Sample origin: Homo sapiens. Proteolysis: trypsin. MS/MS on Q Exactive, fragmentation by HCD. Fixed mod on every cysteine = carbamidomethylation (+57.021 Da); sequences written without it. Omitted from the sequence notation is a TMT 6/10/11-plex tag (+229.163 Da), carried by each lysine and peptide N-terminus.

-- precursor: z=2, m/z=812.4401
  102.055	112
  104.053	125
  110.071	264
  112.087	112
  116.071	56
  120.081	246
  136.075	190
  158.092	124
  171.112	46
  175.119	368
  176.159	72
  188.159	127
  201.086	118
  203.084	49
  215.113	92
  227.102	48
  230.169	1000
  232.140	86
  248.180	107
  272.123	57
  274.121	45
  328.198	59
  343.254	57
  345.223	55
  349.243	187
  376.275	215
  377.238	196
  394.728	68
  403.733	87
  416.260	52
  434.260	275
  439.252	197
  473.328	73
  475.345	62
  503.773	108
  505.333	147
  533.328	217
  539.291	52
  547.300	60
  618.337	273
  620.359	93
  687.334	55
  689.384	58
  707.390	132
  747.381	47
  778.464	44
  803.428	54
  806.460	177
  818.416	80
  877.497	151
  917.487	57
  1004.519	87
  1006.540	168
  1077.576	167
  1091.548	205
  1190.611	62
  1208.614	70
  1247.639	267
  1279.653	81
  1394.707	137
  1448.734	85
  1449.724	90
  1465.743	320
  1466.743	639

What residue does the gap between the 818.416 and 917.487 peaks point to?
The match is valine (V): gap 99.071, residue mass 99.068.

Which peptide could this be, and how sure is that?
FGVSSVAEAMALGR
How sure: high

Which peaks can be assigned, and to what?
[(102.055, "E immonium"), (104.053, "M immonium"), (112.087, "R-NH3 immonium"), (120.081, "F immonium"), (158.092, "y1-NH3+"), (171.112, "int. VA"), (175.119, "y1+"), (201.086, "int. AE"), (203.084, "int. AM"), (215.113, "y2-NH3+"), (230.169, "intact tag"), (232.140, "y2+"), (272.123, "int. AEA"), (274.121, "int. AMA"), (328.198, "y3-NH3+"), (345.223, "y3+"), (349.243, "a1+"), (377.238, "b1+"), (416.260, "y4+"), (434.260, "b2+"), (505.333, "a3+"), (533.328, "b3+"), (547.300, "y5+"), (618.337, "y6+"), (620.359, "b4+"), (689.384, "b5-H2O+"), (707.390, "b5+"), (747.381, "y7+"), (778.464, "a6+"), (803.428, "p-H2O++"), (806.460, "b6+"), (818.416, "y8+"), (877.497, "b7+"), (917.487, "y9+"), (1004.519, "y10+"), (1006.540, "b8+"), (1077.576, "b9+"), (1091.548, "y11+"), (1190.611, "y12+"), (1208.614, "b10+"), (1247.639, "y13+"), (1279.653, "b11+")]